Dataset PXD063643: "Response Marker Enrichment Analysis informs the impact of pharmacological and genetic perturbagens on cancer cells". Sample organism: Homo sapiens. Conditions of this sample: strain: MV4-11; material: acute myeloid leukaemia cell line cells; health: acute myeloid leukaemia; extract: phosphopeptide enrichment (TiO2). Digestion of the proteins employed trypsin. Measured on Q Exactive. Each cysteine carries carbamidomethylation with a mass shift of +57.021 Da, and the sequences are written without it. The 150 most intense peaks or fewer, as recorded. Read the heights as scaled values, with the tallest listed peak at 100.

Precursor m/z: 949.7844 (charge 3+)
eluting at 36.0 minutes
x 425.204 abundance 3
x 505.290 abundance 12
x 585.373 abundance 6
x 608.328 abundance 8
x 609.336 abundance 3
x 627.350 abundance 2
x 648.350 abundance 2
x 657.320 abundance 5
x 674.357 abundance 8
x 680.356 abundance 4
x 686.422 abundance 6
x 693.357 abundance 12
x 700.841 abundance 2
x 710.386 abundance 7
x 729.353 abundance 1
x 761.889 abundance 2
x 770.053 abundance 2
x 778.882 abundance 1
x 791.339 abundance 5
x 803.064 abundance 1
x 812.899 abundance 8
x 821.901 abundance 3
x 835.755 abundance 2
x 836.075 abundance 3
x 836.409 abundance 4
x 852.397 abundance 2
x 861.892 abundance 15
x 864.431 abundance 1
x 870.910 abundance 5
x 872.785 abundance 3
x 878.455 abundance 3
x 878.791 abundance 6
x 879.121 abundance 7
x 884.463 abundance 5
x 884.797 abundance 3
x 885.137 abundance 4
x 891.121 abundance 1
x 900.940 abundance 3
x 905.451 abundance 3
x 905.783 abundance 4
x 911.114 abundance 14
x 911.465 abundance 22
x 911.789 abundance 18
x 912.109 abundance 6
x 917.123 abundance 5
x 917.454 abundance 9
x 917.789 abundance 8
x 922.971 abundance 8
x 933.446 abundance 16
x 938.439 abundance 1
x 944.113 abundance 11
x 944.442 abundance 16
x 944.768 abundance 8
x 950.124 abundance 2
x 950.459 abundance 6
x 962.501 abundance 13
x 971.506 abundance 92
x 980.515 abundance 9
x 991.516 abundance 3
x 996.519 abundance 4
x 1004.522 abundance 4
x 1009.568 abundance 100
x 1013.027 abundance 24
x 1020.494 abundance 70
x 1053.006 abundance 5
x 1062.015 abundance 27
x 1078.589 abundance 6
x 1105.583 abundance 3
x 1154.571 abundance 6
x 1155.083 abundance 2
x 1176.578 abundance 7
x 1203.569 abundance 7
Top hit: QDVVGKT[+79.9663]PPSTTVGSHS[+79.9663]PPETPVLTR
Assignment confidence: confident
Modified residues: phosphorylation on T7 and phosphorylation on S17 | Elemental formula: C116H193N33O46P2 | Monoisotopic mass: 2846.3253 Da | Neutral mass: 2846.331 Da | Residues whose order the peaks leave open: Q1-V4, G5-K6, P8-T12, P18-E20, P22-R26
Labelled peaks: 585.373: y(5); 686.422: y(6); 1009.568: y(9); 505.290: y(9)²⁺; 1176.578: y(10); 657.320: y(11)²⁺; 700.841: y(12)²⁺; 729.353: y(13)²⁺; 778.882: y(14)²⁺; 1020.494: y(19)²⁺; 1203.569: y(22)²⁺; 627.350: b(6); 1078.589: y(10)-H3PO4; 608.328: y(11)-H3PO4²⁺; 680.356: y(13)-H3PO4²⁺; 922.971: y(18)-H3PO4²⁺; 971.506: y(19)-H3PO4²⁺; 1062.015: y(20)-H3PO4²⁺; 1154.571: y(22)-H3PO4²⁺; 425.204: b(4)-NH3; 710.386: b(7)-H3PO4; 791.339: b(7)-NH3; 991.516: b(10)-H3PO4; 870.910: b(17)-H3PO4²⁺; 917.123: p-H3PO4³⁺; 944.113: p-NH3³⁺; 917.454: p-H3PO4³⁺+i; 917.789: p-H3PO4³⁺+2i; 944.442: p-NH3³⁺+i; 944.768: p-NH3³⁺+2i